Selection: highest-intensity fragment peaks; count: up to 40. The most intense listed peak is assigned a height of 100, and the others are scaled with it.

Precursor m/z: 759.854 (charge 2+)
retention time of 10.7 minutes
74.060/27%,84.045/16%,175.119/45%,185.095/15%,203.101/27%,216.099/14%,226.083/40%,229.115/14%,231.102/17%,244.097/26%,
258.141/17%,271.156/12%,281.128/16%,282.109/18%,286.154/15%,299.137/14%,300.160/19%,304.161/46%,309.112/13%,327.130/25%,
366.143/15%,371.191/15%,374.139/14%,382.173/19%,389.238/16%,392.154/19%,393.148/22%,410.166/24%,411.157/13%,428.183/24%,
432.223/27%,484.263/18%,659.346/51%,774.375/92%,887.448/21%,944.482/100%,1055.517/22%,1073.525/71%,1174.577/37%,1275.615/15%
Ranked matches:
1) ENTTEGLDNLQER (confidence 99%)
Modifications: none | Chemical formula: C60H99N19O27 | Calculated mass: 1517.6958 Da | Explained intensity: 77% | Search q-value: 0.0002 | Protein match: Fructose-bisphosphate aldolase (LOC725455, A0A7M7MTN4) | Location: 139-151 | Specificity: one end was not made by the enzyme
Peak annotations:
imm T 74.060
imm E-H2O 84.045
y(1) 175.119
internal TT-H2O 185.095
internal TT 203.101
a(2) 216.099
b(2)-H2O 226.083
internal LD 229.115
internal TE 231.102
b(2) 244.097
y(2)-H2O 286.154
internal EGL 300.160
y(2) 304.161
b(3)-H2O 327.130
internal LQE 371.191
b(4)-H2O 428.183
y(3) 432.223
y(5) 659.346
y(6) 774.375
y(7) 887.448
y(8) 944.482
y(9)-H2O 1055.517
y(9) 1073.525
y(10) 1174.577
y(11) 1275.615

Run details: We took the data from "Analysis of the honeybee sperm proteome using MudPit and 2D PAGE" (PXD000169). The sample was sourced from Apis mellifera. Sample details: material: sperm; time: adult male, 2-3 weeks after emergence; method: MudPIT, strong cation exchange then C18, Agilent QTOF. Digest: trypsin.